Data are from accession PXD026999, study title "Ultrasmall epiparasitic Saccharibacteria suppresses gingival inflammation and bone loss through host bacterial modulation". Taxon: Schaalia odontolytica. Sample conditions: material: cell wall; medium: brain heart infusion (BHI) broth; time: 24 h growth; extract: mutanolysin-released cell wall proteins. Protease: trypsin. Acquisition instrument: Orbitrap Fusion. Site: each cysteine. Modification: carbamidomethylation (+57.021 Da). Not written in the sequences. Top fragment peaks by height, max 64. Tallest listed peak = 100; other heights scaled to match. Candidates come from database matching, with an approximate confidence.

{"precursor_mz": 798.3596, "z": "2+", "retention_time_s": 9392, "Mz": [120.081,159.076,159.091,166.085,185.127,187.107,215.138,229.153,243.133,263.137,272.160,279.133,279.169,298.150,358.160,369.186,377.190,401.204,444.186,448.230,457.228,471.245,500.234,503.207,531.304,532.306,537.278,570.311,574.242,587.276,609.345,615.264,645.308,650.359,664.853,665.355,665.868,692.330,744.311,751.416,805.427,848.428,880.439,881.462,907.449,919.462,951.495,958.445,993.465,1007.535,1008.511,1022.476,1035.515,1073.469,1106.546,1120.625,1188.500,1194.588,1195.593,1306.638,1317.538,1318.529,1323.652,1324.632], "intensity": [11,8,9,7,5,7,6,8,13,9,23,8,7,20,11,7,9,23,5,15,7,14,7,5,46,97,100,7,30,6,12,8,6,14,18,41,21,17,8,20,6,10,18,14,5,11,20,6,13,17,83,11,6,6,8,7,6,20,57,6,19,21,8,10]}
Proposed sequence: GDKSDAPSSLDDELF (0.90)
Elemental formula: C67H102N16O29
Calculated monoisotopic mass: 1594.6999 Da
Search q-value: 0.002
Termini: one end was not made by the enzyme
Residues the ladder does not order: G1-D5, P7-L10
Peak assignments: immonium F at 120.081 | y(1) at 166.085 | y(2) at 279.169 | b(5) at 503.207 | b(6) at 574.242 | b(10) at 958.445 | b(11) at 1073.469 | b(12) at 1188.500 | b(13) at 1317.538